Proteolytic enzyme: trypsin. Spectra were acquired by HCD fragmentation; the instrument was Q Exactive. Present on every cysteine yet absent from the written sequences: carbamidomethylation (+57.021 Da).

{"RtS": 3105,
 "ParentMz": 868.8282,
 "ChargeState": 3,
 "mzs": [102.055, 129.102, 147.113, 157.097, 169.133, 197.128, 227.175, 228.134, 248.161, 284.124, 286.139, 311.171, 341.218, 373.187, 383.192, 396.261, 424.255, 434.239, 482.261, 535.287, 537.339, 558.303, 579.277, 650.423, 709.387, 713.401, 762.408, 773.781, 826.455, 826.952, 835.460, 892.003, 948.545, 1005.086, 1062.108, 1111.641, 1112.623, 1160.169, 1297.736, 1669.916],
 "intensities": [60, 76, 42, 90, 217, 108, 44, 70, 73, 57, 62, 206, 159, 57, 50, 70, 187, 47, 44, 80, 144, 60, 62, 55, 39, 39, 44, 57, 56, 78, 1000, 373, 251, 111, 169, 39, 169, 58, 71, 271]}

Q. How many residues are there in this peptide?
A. Its length is 23 residues.

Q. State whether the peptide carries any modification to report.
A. No.

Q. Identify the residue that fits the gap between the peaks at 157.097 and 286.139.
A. The gap equals 129.042 and corresponds to glutamate (E), which has a residue mass of 129.043.

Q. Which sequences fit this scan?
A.
  VGEPVNLLIPFQGKPRPQVTWTK - 99%

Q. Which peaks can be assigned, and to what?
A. {"835.460": "y14++", "892.003": "y15++", "1669.916": "y14+", "948.545": "y16++", "169.133": "internal-PV-CO", "311.171": "internal-PVN", "424.255": "internal-PVNL", "1112.623": "y9+", "1062.108": "y18++", "341.218": "internal-NLL", "537.339": "internal-PVNLL", "1005.086": "y17++", "197.128": "internal-PV", "157.097": "b2+", "535.287": "y4+", "826.952": "y14-NH3++", "129.102": "a2+", "248.161": "y2+", "1297.736": "y11+", "228.134": "internal-NL", "579.277": "b6-NH3+", "286.139": "b3+", "558.303": "internal-PFQGK", "102.055": "imm. E", "1160.169": "y20++", "284.124": "internal-GEP", "373.187": "internal-PFQ", "773.781": "y20+++", "826.455": "y14-H2O++", "650.423": "internal-PVNLLI", "383.192": "b4+", "434.239": "y3+", "227.175": "internal-LL", "482.261": "b5+", "762.408": "y6+", "147.113": "y1+", "1111.641": "y19++", "713.401": "y12++", "709.387": "b7+"}